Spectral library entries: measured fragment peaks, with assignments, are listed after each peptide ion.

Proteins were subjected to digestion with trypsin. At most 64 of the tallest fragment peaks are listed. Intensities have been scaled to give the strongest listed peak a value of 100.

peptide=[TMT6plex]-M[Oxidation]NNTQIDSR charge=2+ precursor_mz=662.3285
112.086 <4> immonium R-NH3;
115.087 <1>;
115.113 <1>;
116.070 <1>;
157.107 <2> y1-H2O;
158.091 <9> y1-NH3;
159.075 <2>;
175.070 <1>;
175.118 <8> y1;
176.160 <2>;
196.146 <1>;
202.178 <1>;
203.188 <1>;
230.167 <1>;
245.123 <2> y2-NH3;
262.149 <17> y2;
373.241 <2>;
377.173 <2> y3;
377.204 <2> b1;
594.813 <10>;
608.316 <1>;
616.818 <4>;
621.817 <5>;
629.830 <2>;
630.329 <100> prec-CH4SO^2+;
630.798 <1>;
642.334 <2> b4-CH4SO;
653.835 <1>;
654.811 <6>;
654.837 <1>;
706.343 <1> b4;
719.361 <1> y6;
770.400 <2> b5-CH4SO;
773.383 <1>;
833.412 <2> y7;
834.402 <2> b5;
947.459 <7> y8;
998.505 <11> b7-CH4SO;
999.490 <2>;
1062.508 <7> b7;
1102.528 <4>;
1103.547 <3>;
1165.523 <1>;
1166.533 <3>;
1167.531 <3>
Confidence: confident

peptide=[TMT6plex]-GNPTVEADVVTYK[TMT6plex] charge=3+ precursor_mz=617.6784
115.086 <4>;
136.076 <17> immonium Y;
141.066 <8>;
147.076 <22>;
155.080 <7>;
158.090 <5>;
159.075 <4> internal-AD-CO;
159.090 <6>;
169.096 <5>;
171.113 <16>;
171.150 <4>;
173.092 <4>;
173.126 <7> internal-TV-CO;
181.096 <9>;
183.076 <14>;
187.071 <6> internal-AD;
187.107 <24>;
188.159 <9>;
201.122 <15> internal-TV;
218.113 <10>;
227.135 <7>;
229.121 <10>;
230.170 <32> tag ion;
237.121 <8>;
263.666 <4>;
286.171 <5>;
291.164 <10>;
298.101 <4> internal-EAD-H2O;
299.674 <4>;
316.113 <6> internal-EAD;
340.700 <6>;
376.273 <36> y1;
401.230 <16> b2;
414.225 <11>;
429.251 <4>;
498.249 <6> internal-PTVEA;
539.335 <47> y2;
556.789 <5>;
571.338 <7> a4;
581.321 <21> b4-H2O;
599.332 <40> b4;
602.347 <13>;
613.287 <4>;
619.361 <22>;
639.382 <7>;
640.384 <100> y3;
660.374 <7>;
670.407 <6> a5;
698.397 <49> b5;
700.416 <5>;
731.412 <9>;
739.450 <58> y4;
786.416 <4>;
814.447 <6>;
827.444 <15> b6;
832.455 <11>;
838.518 <14> y5;
893.513 <4>;
899.481 <5>;
903.492 <15>;
953.546 <8> y6;
1012.501 <4>;
1013.504 <56> b8;
1112.582 <13> b9
Confidence: confident